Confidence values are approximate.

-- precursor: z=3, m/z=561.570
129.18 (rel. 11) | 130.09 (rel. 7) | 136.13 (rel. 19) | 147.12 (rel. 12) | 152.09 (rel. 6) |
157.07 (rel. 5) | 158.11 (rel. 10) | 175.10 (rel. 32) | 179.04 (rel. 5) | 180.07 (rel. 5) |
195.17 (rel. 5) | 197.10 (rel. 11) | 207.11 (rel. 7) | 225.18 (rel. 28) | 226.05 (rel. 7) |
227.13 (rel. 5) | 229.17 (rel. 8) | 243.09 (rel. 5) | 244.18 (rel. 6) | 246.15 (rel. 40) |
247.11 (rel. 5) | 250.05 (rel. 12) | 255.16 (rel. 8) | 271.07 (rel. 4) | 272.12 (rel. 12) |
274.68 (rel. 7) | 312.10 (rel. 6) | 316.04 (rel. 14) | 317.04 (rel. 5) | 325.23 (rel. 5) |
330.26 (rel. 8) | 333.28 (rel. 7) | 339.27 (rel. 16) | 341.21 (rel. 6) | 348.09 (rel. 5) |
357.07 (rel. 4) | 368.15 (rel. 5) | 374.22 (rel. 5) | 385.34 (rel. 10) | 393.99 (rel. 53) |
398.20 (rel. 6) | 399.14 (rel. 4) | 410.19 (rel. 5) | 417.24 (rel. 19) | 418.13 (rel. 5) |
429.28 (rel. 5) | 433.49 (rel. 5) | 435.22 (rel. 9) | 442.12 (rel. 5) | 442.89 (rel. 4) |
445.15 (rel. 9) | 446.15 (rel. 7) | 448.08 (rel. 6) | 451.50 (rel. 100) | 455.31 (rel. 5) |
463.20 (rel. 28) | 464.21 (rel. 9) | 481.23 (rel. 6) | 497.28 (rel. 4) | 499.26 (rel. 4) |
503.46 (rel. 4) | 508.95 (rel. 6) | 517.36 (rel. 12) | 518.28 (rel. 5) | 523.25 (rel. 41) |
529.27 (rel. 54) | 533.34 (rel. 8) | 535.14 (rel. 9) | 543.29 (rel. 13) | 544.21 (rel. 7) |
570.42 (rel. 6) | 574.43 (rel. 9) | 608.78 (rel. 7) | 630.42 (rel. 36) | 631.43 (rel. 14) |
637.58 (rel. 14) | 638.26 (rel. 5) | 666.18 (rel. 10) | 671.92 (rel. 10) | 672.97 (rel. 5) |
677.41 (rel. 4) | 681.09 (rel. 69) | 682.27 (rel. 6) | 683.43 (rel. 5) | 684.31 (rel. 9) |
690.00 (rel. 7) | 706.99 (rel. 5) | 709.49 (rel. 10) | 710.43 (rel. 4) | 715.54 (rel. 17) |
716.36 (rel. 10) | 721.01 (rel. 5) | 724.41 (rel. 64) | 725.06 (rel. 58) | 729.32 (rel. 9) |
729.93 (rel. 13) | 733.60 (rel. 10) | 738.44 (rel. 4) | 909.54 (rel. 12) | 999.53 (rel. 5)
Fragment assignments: 158.11 is y1-NH3 | 175.10 is y1 | 197.10 is a2 | 207.11 is b2-H2O | 225.18 is b2 | 229.17 is y2-NH3 | 246.15 is y2 | 312.10 is b3 | 316.04 is y6²⁺ or y3-NH3 | 333.28 is y3 | 393.99 is y7²⁺ | 451.50 is y8²⁺ | 508.95 is y9²⁺ | 529.27 is p-H3PO4³⁺ | 533.34 is y5 | 570.42 is b11-H3PO4²⁺ | 574.43 is y10²⁺ | 630.42 is y6 | 631.43 is y6 13C | 637.58 is y12-H3PO4²⁺ | 681.09 is y13-H3PO4²⁺ | 684.31 is b7-H3PO4 | 724.41 is y14-H3PO4²⁺ | 729.93 is y13²⁺
Hits: {"HSSGS(ph)MDDRPSISAR": "90%", "HSS(ph)GSMDDRPSISAR": "10%"}
The peaks do not settle the modification site.
Modifications: phosphorylation on S5; Molecular formula: C62H104N23O28PS; Matched intensity: 48%; Precursor neutral mass: 1681.688 Da; Residues the ladder does not order: H1-S2, G4-S5, S11-I12

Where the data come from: Organism of origin: Mus musculus. The experiment used Orbitrap Fusion Lumos as its mass spectrometer. Fragment tolerance: 0.5 m/z.